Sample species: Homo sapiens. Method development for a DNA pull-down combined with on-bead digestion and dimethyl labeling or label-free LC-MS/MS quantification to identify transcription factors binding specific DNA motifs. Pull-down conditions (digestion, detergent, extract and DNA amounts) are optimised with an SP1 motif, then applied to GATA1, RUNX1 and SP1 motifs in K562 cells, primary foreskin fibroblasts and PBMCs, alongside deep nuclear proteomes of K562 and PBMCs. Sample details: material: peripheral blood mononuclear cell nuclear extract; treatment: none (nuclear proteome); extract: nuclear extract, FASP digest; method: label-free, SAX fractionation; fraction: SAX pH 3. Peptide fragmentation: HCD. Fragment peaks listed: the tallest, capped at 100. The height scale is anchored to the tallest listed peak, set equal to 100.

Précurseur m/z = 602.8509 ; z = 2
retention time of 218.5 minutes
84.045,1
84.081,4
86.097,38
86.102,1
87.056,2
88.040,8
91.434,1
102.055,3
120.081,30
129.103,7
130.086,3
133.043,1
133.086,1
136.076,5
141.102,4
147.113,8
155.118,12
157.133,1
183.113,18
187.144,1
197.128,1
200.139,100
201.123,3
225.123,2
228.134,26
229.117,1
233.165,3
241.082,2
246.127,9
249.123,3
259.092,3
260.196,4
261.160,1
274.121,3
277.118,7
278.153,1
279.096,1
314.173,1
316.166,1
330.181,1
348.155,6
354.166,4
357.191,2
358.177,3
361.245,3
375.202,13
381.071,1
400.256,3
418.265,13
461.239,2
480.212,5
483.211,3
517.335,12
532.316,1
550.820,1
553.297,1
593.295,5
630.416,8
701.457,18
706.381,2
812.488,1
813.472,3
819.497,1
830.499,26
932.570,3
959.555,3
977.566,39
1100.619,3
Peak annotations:
147.113: y(1) +K
260.196: y(2) +L
361.245: y(3) +T
418.265: y(4) +G
517.335: y(5) +V
630.416: y(6) +L
701.457: y(7) +A
830.499: y(8) +E
977.566: y(9) +F
228.134: b(2) +NL
375.202: b(3) +F
129.103: y(1)-H2O
130.086: y(1)-NH3
400.256: y(4)-H2O
812.488: y(8)-H2O
813.472: y(8)-NH3
959.555: y(9)-H2O
357.191: b(3)-H2O
358.177: b(3)-NH3
87.056: a(1)
200.139: a(2)
233.165: internal LF-CO
249.123: internal FE-CO
261.160: internal LF
277.118: internal FE
314.173: internal EAL
348.155: internal FEA
461.239: internal LFEA
84.045: Imm-E-H2O
84.081: Imm-K-NH3
86.097: Imm-L/I
102.055: Imm-E
120.081: Imm-F
Proposed peptide: NLFEALVGTLK (near certain, 99%)
PTMs: none; Calculated mass: 1203.6863 Da; Error: +0.8 ppm; Intensity explained: 78%; Backbone bonds with an ion: 9 of 10; Source protein: Costars family protein ABRACL (ABRACL, Q9P1F3); Protein positions: 41-51; Species: Homo sapiens; Measured neutral mass: 1203.687 Da; Residues whose order the peaks leave open: N1-L2